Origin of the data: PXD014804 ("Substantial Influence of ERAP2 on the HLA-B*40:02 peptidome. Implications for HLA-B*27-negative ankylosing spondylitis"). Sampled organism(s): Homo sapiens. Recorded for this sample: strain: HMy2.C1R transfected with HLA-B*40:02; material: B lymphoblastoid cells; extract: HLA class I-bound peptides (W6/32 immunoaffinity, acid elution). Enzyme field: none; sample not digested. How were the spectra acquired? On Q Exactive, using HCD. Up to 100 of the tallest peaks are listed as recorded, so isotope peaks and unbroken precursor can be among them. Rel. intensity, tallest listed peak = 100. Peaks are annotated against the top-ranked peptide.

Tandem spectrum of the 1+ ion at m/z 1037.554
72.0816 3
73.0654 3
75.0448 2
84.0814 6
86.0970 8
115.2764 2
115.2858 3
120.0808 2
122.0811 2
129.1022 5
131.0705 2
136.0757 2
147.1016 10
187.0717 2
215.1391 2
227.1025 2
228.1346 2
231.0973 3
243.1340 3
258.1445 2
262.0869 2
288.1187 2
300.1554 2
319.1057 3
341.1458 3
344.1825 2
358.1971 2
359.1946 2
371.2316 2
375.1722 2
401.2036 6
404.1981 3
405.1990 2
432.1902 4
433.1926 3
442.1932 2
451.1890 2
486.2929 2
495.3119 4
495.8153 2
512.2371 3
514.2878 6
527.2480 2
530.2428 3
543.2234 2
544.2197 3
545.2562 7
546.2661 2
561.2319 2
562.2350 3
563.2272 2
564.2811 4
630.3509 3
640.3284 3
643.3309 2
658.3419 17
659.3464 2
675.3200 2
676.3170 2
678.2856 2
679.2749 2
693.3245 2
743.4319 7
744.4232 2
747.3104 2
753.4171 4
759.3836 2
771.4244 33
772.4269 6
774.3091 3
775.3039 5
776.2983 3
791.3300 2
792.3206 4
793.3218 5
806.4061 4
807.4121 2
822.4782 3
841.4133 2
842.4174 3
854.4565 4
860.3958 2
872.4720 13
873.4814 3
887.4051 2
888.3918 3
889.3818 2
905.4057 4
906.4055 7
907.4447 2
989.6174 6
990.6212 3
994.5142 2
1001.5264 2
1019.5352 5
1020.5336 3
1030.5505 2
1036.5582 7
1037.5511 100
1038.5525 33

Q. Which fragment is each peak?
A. 258.1445 (b2) | 359.1946 (b3) | 545.2562 (b5) | 658.3419 (b6) | 771.4244 (b7) | 872.4720 (b8) | 527.2480 (b5-18) | 640.3284 (b6-18) | 753.4171 (b7-18) | 854.4565 (b8-18) | 743.4319 (a7) | 1019.5352 (precursor-18) | 1037.5511 (precursor) | 288.1187 (internal-ETG) | 300.1554 (internal-GEL) | 401.2036 (internal-TGEL) | 84.0814 (imm(K-17)) | 86.0970 (imm(L/I)) | 120.0808 (imm(F)) | 659.3464 (b6 M+1) | 772.4269 (b7 M+1) | 873.4814 (b8 M+1) | 1020.5336 (precursor-18 M+1) | 1038.5525 (precursor M+1)

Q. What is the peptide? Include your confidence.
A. KETGELITF
Chance of being right: 99%

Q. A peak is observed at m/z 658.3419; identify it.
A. The ion at m/z 658.3419 is b6, corresponding to the first 6 residues (KETGEL), charge 1+.

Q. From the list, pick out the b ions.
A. b2, b3, b5, b6, b7 and b8.

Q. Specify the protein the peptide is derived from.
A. Arginine-glutamic acid dipeptide repeats protein (RERE, Q9P2R6), residues 426 to 434.